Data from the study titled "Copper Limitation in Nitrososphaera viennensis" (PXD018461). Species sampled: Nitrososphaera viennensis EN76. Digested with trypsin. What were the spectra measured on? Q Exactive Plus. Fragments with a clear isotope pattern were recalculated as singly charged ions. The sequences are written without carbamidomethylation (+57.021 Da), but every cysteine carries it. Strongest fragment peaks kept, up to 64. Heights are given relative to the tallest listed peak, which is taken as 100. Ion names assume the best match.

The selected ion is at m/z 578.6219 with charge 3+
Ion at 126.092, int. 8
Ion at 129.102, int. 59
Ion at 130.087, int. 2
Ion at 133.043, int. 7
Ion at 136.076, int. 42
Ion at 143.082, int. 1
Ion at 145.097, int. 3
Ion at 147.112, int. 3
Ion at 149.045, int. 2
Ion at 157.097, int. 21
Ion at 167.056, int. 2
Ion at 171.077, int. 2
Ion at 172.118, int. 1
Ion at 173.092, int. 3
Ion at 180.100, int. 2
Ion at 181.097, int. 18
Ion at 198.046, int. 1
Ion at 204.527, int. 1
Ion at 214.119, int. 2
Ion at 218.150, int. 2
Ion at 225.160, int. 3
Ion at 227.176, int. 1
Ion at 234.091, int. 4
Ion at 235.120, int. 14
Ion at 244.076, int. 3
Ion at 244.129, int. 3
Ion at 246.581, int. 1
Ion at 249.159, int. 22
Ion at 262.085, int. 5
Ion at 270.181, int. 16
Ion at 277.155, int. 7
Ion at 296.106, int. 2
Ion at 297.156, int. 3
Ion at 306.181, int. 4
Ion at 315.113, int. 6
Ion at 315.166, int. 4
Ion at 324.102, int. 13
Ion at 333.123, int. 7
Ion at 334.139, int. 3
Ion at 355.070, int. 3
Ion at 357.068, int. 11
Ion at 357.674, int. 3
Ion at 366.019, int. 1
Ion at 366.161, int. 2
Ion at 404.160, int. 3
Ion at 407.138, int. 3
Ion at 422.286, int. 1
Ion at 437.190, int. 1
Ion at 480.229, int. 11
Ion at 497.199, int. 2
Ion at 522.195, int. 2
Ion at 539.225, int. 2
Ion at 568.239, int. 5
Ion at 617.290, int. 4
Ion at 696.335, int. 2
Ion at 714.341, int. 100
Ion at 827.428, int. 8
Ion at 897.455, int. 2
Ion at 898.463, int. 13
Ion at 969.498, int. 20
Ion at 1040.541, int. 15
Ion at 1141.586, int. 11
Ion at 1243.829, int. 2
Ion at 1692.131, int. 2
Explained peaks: {"147.112": "y1+", "218.150": "y2+", "480.229": "y4+", "617.290": "y5+", "714.341": "y6+", "357.674": "y6++", "827.428": "y7+", "898.463": "y8+", "969.498": "y9+", "1040.541": "y10+", "1141.586": "y11+", "157.097": "b2+", "270.181": "b3+", "130.087": "y1-NH3+", "129.102": "a2+", "143.082": "internal AA", "145.097": "internal TA-CO", "173.092": "internal TA", "214.119": "internal AAA", "234.091": "internal CT-CO", "235.120": "internal PH", "244.076": "internal CT-H2O", "244.129": "internal TAA", "249.159": "internal IY-CO", "262.085": "internal CT", "277.155": "internal IY", "296.106": "internal YC-CO", "315.113": "internal CTA-H2O", "315.166": "internal TAAA", "324.102": "internal YC", "333.123": "internal CTA", "366.161": "internal PHM", "404.160": "internal CTAA", "497.199": "internal PHMM", "568.239": "internal PHMMA", "133.043": "imm(C(cam))", "136.076": "imm(Y)"}
Rank 1: GVIYCTAAAIPHMMAK 99%
Formula: C76H124N20O20S3 | Theoretical neutral mass: 1732.8463 Da | Mass error: -1.4 ppm | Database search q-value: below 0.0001 | From protein: Putative oxidoreductase, short chain dehydrogenase/reductase family (NVIE_018500, A0A060HKU4)